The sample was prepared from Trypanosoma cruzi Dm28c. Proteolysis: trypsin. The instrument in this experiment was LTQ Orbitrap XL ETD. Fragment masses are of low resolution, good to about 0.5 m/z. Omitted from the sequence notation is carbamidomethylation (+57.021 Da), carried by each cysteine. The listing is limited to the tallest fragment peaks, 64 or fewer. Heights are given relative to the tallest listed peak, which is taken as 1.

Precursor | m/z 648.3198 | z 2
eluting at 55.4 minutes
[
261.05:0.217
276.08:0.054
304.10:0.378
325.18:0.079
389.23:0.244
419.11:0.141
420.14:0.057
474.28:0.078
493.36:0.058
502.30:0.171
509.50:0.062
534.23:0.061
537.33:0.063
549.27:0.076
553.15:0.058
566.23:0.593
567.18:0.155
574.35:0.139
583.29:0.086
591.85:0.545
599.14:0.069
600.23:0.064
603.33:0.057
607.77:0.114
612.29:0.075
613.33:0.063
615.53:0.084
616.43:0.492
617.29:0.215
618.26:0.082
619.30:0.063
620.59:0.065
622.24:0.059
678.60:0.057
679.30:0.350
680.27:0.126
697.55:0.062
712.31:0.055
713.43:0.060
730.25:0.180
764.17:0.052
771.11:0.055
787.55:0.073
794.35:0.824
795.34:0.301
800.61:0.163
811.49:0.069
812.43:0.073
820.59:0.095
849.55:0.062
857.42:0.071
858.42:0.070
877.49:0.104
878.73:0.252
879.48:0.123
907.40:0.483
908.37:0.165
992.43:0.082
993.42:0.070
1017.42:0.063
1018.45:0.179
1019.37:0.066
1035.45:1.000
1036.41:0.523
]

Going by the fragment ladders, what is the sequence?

Precursor at m/z 648.3198 and 2+, hence neutral mass 1294.625 Da.

y ladder from the C-terminus, baseline water + proton = 19.018:
y2 304.10: +285.08 = maybe E + R, or V + W; order not shown
y3 419.11: +115.01 = D
y4 566.23: +147.12 = F
y5 679.30: +113.07 = L/I
y6 794.35: +115.05 = D
y7 907.40: +113.05 = L/I
y8 1035.45: +128.05 = K/Q
Subtract the last y ion from the whole peptide (MH+): 260.18 = maybe E + M, or F + L/I, or L/I + M(+15.99), or P + Y; order not shown

With a proton (1.007) as the starting point, the b ladder from the N-terminus reads:
b2 261.05: +260.04 = maybe E + M, or F + L/I, or L/I + M(+15.99), or P + Y; order not shown
b3 389.23: +128.18 = K/Q
b4 502.30: +113.07 = L/I
b5 617.29: +114.99 = D
b6 730.25: +112.96 = L/I
b7 877.49: +147.24 = F
b8 992.43: +114.94 = D
Gap from the last b ion to MH+ - H2O: 285.19 = maybe E + R, or V + W; order not shown

So far the sequence reads [260.04](K/Q)LDLFD[285.08], with masses in place of the unread parts. I and L are not distinguished.

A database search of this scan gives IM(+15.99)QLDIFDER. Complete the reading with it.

- IM(+15.99): calculated 260.119, observed 260.04
- ER: calculated 285.144, observed 285.08
Calculated mass 1294.623 Da; observed 1294.625 Da.

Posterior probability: 0.99
Ions assigned: 304.10 -> y2 | 419.11 -> y3 | 566.23 -> y4 | 679.30 -> y5 | 794.35 -> y6 | 907.40 -> y7 | 1035.45 -> y8 | 591.85 -> y9^2+ | 261.05 -> b2 | 389.23 -> b3 | 502.30 -> b4 | 617.29 -> b5 | 730.25 -> b6 | 877.49 -> b7 | 992.43 -> b8 | 549.27 -> y4-17 | 1017.42 -> y8-18 | 1018.45 -> y8-17 | 712.31 -> b6-18 | 474.28 -> a4 | 567.18 -> y4 13C | 618.26 -> b5 13C | 680.27 -> y5 13C | 795.34 -> y6 13C | 908.37 -> y7 13C | 1019.37 -> y8-17 13C | 1036.41 -> y8 13C